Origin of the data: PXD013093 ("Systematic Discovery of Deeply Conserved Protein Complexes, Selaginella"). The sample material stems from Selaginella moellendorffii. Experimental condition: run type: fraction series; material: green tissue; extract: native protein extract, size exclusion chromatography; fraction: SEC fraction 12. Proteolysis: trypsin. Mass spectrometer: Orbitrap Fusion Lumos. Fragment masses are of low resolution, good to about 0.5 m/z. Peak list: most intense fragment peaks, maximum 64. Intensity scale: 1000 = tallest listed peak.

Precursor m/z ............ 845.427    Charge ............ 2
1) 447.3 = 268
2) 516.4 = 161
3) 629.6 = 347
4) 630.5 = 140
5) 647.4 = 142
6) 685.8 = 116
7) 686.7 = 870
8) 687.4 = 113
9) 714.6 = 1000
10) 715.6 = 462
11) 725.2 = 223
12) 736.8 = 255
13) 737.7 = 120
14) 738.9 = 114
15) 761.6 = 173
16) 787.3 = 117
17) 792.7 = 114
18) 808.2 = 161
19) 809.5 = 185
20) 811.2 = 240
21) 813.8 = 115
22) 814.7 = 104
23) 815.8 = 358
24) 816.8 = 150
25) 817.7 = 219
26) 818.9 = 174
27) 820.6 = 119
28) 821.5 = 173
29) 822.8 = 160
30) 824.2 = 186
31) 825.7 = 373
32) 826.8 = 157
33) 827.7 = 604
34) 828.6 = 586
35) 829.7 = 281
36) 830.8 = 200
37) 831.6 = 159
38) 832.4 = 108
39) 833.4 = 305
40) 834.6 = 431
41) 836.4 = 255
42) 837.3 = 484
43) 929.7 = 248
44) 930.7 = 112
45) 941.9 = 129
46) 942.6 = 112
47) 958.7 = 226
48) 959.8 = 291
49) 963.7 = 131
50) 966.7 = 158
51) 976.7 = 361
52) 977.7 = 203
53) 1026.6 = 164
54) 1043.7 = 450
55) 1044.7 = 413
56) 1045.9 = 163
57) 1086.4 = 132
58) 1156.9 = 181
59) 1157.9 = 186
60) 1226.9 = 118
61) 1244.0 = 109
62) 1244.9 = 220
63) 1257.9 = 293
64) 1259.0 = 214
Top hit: DGFLTINSQPAVNGEK
Certainty: fairly high
Elemental formula: C73H116N20O26
Theoretical neutral mass: 1688.8370 Da
Share of listed intensity explained: 33%
Order not fixed by the main ion series: D1-L4, S8-Q9, P10-V12, N13-K16
Peaks accounted for:
ion	m/z
y4	447.3
b5-H2O	516.4
y12^2+ or b6-H2O	629.6
y7	714.6
y7 13C	715.6
b7	761.6
a8	820.6
y9	929.7
y9 13C	930.7
b9-H2O	958.7
b9	976.7
b9 13C	977.7
y10-NH3	1026.6
y10	1043.7
y11	1156.9
b12-NH3	1226.9
y12	1257.9
y12 13C	1259.0